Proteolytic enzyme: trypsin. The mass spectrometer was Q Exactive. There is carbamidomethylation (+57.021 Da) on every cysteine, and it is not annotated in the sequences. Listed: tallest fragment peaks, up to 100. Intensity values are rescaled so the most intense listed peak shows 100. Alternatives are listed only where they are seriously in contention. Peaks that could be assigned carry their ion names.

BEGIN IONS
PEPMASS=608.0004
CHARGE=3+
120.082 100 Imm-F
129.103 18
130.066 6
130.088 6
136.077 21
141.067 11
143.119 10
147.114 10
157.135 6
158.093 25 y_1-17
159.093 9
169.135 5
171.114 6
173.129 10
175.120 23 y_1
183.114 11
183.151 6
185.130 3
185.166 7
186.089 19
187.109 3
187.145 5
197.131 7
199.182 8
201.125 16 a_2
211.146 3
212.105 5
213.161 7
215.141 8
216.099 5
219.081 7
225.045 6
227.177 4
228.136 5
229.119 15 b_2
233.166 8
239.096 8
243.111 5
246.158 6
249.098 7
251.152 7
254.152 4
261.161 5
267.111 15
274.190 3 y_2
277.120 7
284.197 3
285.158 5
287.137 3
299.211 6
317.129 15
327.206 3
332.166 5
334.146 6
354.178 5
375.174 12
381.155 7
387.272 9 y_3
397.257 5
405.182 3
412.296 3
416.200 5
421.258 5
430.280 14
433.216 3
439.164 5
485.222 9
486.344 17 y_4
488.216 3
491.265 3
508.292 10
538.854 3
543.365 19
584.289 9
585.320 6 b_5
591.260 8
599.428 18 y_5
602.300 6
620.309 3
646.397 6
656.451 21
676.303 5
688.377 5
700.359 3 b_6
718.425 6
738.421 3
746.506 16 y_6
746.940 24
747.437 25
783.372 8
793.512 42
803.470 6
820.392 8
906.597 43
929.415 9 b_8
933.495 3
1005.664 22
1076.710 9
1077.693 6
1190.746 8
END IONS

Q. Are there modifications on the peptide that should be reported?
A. Negative.

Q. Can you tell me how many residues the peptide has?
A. It has 15 residues.

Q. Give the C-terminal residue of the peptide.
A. R, arginine.

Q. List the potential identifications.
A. DLKEVDNDFFLVLVR
Assignment confidence: almost certain